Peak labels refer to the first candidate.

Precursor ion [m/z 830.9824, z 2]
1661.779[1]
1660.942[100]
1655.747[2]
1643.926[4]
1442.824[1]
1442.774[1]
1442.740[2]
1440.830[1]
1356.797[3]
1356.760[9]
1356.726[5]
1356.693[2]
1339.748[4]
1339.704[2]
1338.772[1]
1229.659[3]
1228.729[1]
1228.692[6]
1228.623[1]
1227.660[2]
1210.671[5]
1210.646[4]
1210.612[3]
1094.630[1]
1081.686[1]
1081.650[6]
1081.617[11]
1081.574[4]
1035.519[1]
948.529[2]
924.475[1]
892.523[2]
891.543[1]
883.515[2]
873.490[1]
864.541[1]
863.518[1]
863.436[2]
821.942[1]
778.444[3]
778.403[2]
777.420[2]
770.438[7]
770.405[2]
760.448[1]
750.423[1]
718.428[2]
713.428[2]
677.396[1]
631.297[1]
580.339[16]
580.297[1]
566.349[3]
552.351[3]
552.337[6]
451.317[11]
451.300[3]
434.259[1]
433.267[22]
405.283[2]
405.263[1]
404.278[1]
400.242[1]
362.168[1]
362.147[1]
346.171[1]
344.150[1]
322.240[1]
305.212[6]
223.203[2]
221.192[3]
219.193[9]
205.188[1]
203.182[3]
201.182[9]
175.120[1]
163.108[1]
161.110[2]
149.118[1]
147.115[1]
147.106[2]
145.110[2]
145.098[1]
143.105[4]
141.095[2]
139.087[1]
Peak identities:
451.317 y1
566.349 y2
770.438 y4
883.515 y5
1081.617 y7
1228.692 y8
433.267 b1
580.339 b2
677.396 b3
778.444 b4
948.529 b6
1210.646 b8
1210.671 y8-H2O
405.283 a1
552.351 a2
305.212 intact tag
Assignment: [+304.2054]-QFPTIGFDK[+304.2054]
Match confidence: near certain, 99%
Modified residues: an iTRAQ 8-plex tag on the N-terminus and an iTRAQ 8-plex tag on K9 | Formula: C64[13C]14H121N17[15N]2O20 | Theoretical neutral mass: 1659.9446 Da | Mass error: +3.4 ppm | Matched intensity: 29%

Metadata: The sample derives from Arachis hypogaea. Sample conditions: run type: fraction series; material: shell; extract: high-pH reversed-phase peptide fraction; itraq channels: mixed treatment conditions. Digestion: trypsin. The peptides were measured on TripleTOF 5600.